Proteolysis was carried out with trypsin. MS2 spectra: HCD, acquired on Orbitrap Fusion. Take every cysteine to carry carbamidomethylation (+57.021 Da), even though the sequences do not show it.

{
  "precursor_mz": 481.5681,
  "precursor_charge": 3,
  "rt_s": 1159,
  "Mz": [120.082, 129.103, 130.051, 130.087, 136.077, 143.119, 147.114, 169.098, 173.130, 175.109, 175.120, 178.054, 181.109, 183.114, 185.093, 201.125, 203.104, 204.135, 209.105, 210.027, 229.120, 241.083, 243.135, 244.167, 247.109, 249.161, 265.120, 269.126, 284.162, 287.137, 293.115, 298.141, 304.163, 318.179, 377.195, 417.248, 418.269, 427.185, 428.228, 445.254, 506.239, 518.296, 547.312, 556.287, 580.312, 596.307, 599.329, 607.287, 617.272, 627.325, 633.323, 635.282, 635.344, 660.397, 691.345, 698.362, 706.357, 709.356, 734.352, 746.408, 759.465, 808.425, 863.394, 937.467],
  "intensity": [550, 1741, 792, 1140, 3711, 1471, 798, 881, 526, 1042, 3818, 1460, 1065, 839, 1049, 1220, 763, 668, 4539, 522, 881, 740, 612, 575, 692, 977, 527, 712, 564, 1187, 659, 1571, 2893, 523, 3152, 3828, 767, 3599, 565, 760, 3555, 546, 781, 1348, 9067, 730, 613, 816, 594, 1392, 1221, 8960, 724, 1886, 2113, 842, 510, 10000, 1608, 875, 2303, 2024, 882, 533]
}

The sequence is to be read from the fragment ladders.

Precursor m/z 481.5681 at 3+ works out to 1441.682 Da neutral mass.

y series, C-terminal end first, starting from the mass of water plus a proton (19.018):
y1 175.120: +156.102 = R
y2 304.163: +129.043 = E
y3 417.248: +113.085 = L/I
y4 580.312: +163.064 = Y
y5 709.356: +129.044 = E
y6 808.425: +99.069 = V
y7 937.467: +129.042 = E
From the end of the y ladder to the whole peptide (MH+): 505.22 = an unread stretch

Starting from a proton (1.007), the b series reads from the N-terminus:
b2 209.105: +208.098 = a gap, perhaps A + H
b4 377.195: +168.090 = a gap, perhaps A + P
b5 506.239: +129.044 = E
b6 635.282: +129.043 = E
b7 734.352: +99.070 = V
b8 863.394: +129.042 = E

From these steps alone: {208.098}{168.090}EEVEYLER. Each L may be isoleucine.

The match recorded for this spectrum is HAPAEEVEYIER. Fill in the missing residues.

HA accounts for the 208.098 gap (calc. 208.096).
PA accounts for the 168.090 gap (calc. 168.090).
Peptide mass: 1441.684 Da (calculated).

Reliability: 99%
Explained peaks: 136.077 Imm-Y, 169.098 internal AP, 175.120 y1, 181.109 a2, 201.125 internal EV-28, 209.105 b2, 229.120 internal EV, 243.135 internal IE, 265.120 internal EY-28, 287.137 y2-17, 293.115 internal EY, 298.141 internal PAE, 304.163 y2, 377.195 b4, 417.248 y3, 427.185 internal PAEE, 506.239 b5, 580.312 y4, 607.287 a6, 617.272 b6-18, 635.282 b6, 691.345 y5-18, 706.357 a7, 709.356 y5, 734.352 b7, 808.425 y6, 863.394 b8, 937.467 y7